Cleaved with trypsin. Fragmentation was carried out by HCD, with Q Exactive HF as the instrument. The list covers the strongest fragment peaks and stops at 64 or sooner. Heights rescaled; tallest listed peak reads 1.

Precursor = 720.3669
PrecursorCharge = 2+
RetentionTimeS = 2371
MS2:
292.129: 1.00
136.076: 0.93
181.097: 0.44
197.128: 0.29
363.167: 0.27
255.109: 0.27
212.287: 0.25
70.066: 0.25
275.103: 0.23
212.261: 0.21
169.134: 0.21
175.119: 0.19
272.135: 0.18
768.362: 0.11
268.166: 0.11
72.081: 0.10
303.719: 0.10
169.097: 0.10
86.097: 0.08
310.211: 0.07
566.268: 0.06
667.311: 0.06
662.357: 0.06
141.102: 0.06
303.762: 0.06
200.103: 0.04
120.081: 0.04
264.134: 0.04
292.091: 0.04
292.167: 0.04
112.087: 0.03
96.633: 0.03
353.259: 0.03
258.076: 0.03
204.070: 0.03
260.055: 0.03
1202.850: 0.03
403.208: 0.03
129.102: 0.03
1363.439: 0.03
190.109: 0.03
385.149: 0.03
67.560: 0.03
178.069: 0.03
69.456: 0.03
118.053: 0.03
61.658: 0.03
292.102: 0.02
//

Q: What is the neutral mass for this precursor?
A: The value is 1438.719 Da, the product of (m/z − 1.00728) and 2.

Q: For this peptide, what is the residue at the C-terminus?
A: Arginine, i.e. R.

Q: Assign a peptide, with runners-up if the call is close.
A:
  YQAPVITTYNNR: near certain, 99%

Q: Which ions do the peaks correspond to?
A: immonium P = 70.066; immonium V = 72.081; immonium L/I = 86.097; immonium R-17 = 112.087; immonium Y = 136.076; internal AP-28 = 141.102; internal AP = 169.097; internal PV-28 = 169.134; y1 = 175.119; internal PV = 197.128; internal QA = 200.103; a2 = 264.134; internal APV = 268.166; y2-17 = 272.135; b2-17 = 275.103; b2 = 292.129; internal PVI = 310.211; b3 = 363.167; y3 = 403.208; y4 = 566.268; y5 = 667.311; y6 = 768.362